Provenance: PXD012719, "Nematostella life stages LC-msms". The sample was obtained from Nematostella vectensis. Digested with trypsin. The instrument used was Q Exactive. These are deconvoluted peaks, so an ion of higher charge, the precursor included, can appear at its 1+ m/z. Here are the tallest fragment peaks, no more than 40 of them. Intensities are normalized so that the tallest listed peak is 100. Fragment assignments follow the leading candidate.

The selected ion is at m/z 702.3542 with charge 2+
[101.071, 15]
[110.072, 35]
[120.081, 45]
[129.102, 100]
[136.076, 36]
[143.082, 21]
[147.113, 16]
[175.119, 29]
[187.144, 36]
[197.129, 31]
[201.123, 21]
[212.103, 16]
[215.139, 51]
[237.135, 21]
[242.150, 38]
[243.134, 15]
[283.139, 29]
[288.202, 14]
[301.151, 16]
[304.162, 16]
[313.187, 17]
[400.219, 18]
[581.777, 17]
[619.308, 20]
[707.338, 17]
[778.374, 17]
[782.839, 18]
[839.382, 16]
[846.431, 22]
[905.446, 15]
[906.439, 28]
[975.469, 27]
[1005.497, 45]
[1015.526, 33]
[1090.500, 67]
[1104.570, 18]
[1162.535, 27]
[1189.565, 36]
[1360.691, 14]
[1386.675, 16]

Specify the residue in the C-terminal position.
Residue: arginine (R).

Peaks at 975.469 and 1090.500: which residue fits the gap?
The observed gap, 115.031, agrees with the residue mass of aspartate (D), 115.027.

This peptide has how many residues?
A total of 12 residues.

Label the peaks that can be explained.
175.12: y1 +R
304.16: y2 +E
619.31: y5 +DTV
846.43: y7 +NL
975.47: y8 +E
1090.50: y9 +D
1189.57: y10 +V
215.14: b2 +LT
197.13: b2-H2O
187.14: a2

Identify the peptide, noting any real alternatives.
LTVDENLDTVER
Reliability: firm, 99%
Could also be: none

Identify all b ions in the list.
b2.

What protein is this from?
Serine/threonine-protein phosphatase 4 regulatory subunit 4 (NEMVEDRAFT_v1g118006, A7SH13), residues 8 to 19.

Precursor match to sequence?
The calculated m/z equals 702.3543; accordingly, the error equals -0.1 ppm.

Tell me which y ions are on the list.
y1, y2, y5, y7, y8, y9 and y10.